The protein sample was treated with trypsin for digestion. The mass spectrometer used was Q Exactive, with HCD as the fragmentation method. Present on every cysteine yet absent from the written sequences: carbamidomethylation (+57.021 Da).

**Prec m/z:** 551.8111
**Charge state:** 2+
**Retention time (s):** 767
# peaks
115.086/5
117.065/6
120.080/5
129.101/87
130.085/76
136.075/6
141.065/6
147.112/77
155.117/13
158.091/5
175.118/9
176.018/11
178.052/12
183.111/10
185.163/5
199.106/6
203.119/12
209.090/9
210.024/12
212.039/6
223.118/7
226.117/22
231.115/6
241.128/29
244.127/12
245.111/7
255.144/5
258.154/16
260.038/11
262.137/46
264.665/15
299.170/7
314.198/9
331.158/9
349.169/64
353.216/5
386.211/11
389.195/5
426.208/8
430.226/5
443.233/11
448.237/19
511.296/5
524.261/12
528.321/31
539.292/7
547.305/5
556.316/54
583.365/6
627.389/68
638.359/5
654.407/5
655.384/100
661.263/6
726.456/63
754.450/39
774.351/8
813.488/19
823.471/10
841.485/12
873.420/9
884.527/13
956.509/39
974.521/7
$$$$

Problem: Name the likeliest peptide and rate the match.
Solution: TRQGLVVSDK [firm]

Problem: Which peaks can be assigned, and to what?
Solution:
129.101 y1-H2O
130.085 y1-NH3
147.112 y1
241.128 b2-NH3
244.127 y2-H2O
245.111 y2-NH3
258.154 b2
262.137 y2
299.170 int(QGL)
331.158 y3-H2O
349.169 y3
386.211 b3
426.208 b4-NH3
430.226 y4-H2O
443.233 b4
448.237 y4
528.321 a5
539.292 b5-NH3
547.305 y5
556.316 b5
627.389 a6
638.359 b6-NH3
655.384 b6
726.456 a7
754.450 b7
813.488 a8
823.471 b8-H2O
841.485 b8
956.509 b9

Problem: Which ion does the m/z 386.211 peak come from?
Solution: The peak at m/z 386.211 belongs to b3, i.e. the first 3 residues (TRQ), charge 1+.

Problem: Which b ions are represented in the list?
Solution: b2, b3, b4, b5, b6, b7, b8 and b9.

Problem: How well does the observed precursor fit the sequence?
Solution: -6.0 ppm, based on a calculated m/z of 551.8144.